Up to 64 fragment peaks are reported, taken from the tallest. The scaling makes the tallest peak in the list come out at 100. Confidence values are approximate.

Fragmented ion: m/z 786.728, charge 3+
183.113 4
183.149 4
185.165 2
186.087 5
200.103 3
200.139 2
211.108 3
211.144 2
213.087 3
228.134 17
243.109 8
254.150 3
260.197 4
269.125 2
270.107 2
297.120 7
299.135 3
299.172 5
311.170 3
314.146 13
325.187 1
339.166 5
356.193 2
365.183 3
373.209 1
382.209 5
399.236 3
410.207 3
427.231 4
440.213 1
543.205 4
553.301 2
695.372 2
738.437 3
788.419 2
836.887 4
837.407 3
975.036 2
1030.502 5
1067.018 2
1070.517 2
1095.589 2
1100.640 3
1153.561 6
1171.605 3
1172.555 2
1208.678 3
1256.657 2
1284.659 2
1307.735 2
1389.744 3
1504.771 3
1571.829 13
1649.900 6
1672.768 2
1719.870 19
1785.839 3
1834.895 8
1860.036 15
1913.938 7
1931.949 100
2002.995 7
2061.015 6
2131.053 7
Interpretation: LNAGAPDGSADSMAALRSGLNELK, 0.90
Modifications: none | Calculated monoisotopic mass: 2357.1645 Da | Intensity explained: 67% | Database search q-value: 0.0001 | Protein's organism: Nitrososphaera viennensis | Neutral mass: 2357.162 Da | Order not shown by the fragments: L1-N2, G8-S9, S12-A14, A15-E22, L23-K24
Annotated peaks: y19 at 1931.95; y17 at 1719.87; b2 at 228.13; internal NAGA at 314.15; internal NAG at 243.11; y18 at 1834.90; y22 at 2131.05; y19-H2O at 1913.94; y20 at 2003.00; internal NA at 186.09; b4-NH3 at 339.17; b3 at 299.17; y21(2+) at 1030.50; b5 at 427.23; internal PDGSAD at 543.21; y2 at 260.20; a5 at 399.24; y13 at 1389.74; b2-NH3 at 211.11; internal PD at 213.09; y14 at 1504.77; b5-NH3 at 410.21; y10 at 1100.64; internal AGA at 200.10; b4 at 356.19; internal PDG at 270.11; y15(2+) at 788.42; a2 at 200.14; y13(2+) at 695.37

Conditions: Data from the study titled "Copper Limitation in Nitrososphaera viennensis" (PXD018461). The biological source of the sample is Nitrososphaera viennensis EN76. The peptides result from digestion with trypsin. The instrument in this experiment was Q Exactive Plus. Where isotope peaks gave a fragment's charge, it was converted to its singly charged m/z.